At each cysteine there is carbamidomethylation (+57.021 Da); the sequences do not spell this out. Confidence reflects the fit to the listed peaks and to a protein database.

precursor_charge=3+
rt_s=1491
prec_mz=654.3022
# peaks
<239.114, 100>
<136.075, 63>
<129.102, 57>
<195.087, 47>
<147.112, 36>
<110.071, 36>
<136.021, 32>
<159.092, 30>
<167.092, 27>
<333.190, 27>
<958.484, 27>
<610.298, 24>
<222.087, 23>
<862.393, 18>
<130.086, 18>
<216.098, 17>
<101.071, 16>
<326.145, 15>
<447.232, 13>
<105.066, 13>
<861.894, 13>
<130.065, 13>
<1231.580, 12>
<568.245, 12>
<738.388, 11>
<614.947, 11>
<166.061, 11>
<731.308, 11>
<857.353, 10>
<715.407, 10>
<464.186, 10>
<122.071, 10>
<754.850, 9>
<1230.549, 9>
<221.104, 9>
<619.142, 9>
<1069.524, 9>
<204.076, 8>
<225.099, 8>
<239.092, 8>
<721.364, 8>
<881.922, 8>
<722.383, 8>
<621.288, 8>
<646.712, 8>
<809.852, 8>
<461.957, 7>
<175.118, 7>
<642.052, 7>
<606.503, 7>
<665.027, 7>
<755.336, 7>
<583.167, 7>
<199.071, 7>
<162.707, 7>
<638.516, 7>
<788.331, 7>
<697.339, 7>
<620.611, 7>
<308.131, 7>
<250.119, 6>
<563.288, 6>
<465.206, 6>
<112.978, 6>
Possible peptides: {"THSQGGYGSQGYKYNWK": 0.99}
Elemental formula: C88H121N25O27; Theoretical neutral mass: 1959.8864 Da; Matched intensity: 60%; Bonds covered: 11 of 16; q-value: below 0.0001; Taxon: Homo sapiens; Neutral mass: 1959.885 Da; Residues whose order the peaks leave open: T1-H2, Q4-G6, S9-Q10, G11-Y12
Fragment matches: 147.11 (y1), 333.19 (y2), 447.23 (y3), 610.30 (y4), 738.39 (y5), 958.48 (y7), 697.34 (y11²⁺), 861.89 (y15²⁺), 239.11 (b2), 326.15 (b3), 568.25 (b6), 731.31 (b7), 788.33 (b8), 129.10 (y1-H2O), 130.09 (y1-NH3), 721.36 (y5-NH3), 1069.52 (y8-NH3), 221.10 (b2-H2O), 308.13 (b3-H2O), 857.35 (b9-H2O), 216.10 (int. SQ), 225.10 (int. HS), 101.07 (imm Q), 110.07 (imm H), 136.08 (imm Y), 159.09 (imm W), 862.39 (y15²⁺ iso1)

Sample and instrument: Organism: Homo sapiens. Digestion was done with trypsin. Instrument: Orbitrap Exploris 240; fragmentation: HCD.